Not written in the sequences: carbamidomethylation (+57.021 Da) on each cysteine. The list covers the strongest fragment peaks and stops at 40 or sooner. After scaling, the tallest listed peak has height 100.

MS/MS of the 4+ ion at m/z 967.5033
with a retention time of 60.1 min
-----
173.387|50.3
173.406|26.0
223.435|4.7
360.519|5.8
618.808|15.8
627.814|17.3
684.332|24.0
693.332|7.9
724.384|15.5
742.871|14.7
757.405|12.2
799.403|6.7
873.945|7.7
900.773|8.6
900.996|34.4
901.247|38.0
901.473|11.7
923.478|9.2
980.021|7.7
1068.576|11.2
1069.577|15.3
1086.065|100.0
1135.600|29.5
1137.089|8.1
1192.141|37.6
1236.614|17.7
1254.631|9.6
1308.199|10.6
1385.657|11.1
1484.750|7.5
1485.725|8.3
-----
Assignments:
873.95  y16(2+)
923.48  y17(2+)
980.02  y18(2+)
1086.07  y20(2+)
724.38  y20(3+)
1135.60  y21(2+)
757.41  y21(3+)
1192.14  y22(2+)
1254.63  b13
1385.66  b14
1484.75  b15
1485.73  y13-H2O
1236.61  b13-H2O
Interpretation: TGIN[Ammonia-loss]GLSIADEVTMVIVPDLVTAATRPDGTIDLAMWK, 30%

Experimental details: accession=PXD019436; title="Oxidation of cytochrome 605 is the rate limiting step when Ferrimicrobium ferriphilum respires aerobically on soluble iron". The sample originates from Ferrimicrobium acidiphilum DSM 19497. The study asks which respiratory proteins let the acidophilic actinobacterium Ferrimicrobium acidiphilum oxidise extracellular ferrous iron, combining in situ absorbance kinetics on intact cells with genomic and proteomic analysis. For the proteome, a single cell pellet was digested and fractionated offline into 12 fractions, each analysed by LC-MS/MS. Conditions of this sample: run type: fraction series; strain: DSM 19497; material: cells; fraction: basic reverse phase fraction 05. Proteolysis: trypsin. Fragmentation by HCD; spectra measured on Orbitrap Fusion.